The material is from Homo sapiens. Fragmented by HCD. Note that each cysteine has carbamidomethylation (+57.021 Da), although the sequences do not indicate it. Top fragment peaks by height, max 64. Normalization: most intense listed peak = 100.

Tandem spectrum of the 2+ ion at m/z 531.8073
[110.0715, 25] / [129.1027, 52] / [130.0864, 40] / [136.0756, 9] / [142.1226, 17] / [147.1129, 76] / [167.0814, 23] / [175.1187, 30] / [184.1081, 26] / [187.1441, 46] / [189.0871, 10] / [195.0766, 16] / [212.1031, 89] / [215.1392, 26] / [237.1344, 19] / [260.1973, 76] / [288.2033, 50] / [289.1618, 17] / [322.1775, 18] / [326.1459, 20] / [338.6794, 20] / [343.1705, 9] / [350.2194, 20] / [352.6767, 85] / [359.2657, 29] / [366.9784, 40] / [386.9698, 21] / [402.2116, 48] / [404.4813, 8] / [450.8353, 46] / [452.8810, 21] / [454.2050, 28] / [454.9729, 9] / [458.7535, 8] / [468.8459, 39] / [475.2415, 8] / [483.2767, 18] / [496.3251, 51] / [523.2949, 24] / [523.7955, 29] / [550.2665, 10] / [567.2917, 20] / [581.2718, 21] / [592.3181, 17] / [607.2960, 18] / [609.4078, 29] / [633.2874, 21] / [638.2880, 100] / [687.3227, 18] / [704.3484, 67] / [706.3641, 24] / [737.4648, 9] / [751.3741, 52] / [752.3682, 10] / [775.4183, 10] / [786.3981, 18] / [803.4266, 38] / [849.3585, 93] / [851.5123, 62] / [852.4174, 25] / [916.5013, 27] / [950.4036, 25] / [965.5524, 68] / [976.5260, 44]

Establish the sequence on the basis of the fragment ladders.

The neutral mass calculated from the precursor m/z 531.8073 and charge 2+ is 1061.600 Da.

Take water plus a proton (19.018) as the start and read the y series from the C-terminus:
y1 147.1129: +128.0951 = K
y2 260.1973: +113.0844 = L/I
y3 359.2657: +99.0684 = V
y4 496.3251: +137.0594 = H
y5 609.4078: +113.0827 = L/I
y6 737.4648: +128.0570 = Q
y7 851.5123: +114.0475 = N
y8 965.5524: +114.0401 = N
From the final y ion to the whole peptide (MH+): 97.05 = P

Start at 1.007 (a proton) and follow the b series from the N-terminus:
b2 212.1031: +211.0958 = a mass that would fit N + P
b3 326.1459: +114.0428 = N
b4 454.2050: +128.0591 = Q
b5 567.2917: +113.0867 = L/I
b6 704.3484: +137.0567 = H
b8 916.5013: +212.1529 = a mass that would fit L/I + V
The gap from the last b ion to the whole peptide (MH+, less water) is 128.10, which corresponds to K

matched_peptide = PNNQLHVIK; calculated_mass = 1061.598 Da. The mass differences alone cannot distinguish L from I.

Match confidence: 0.99
Peak labels:
y1: 147.11
y2: 260.20
y3: 359.27
y4: 496.33
y5: 609.41
y6: 737.46
y7: 851.51
y8: 965.55
y8(2+): 483.28
b2: 212.10
b3: 326.15
b4: 454.21
b5: 567.29
b6: 704.35
b6(2+): 352.68
b7(2+): 402.21
b8: 916.50
b8(2+): 458.75
y1-H2O: 129.10
y1-NH3: 130.09
b2-NH3: 195.08
b5-NH3: 550.27
b6-NH3: 687.32
a2: 184.11
precursor-NH3(2+): 523.29
int HV: 237.13
int LHV: 350.22
H immonium: 110.07
precursor-NH3(2+)+i: 523.80